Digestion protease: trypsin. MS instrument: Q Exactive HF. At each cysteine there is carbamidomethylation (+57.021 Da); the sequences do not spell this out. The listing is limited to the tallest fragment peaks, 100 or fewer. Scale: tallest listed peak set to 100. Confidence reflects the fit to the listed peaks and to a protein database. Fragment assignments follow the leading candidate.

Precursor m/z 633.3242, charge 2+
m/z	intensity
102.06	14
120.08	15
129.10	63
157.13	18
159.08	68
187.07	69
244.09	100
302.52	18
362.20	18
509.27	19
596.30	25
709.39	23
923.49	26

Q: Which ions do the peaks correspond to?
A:
- immonium F, 120.08
- y1-H2O, 129.10
- a2, 159.08
- b2, 187.07
- b3, 244.09
- y4, 362.20
- y5, 509.27
- y6, 596.30
- y7, 709.39
- y9, 923.49

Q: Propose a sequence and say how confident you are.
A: DAGVDVLSFGGTK, 0.99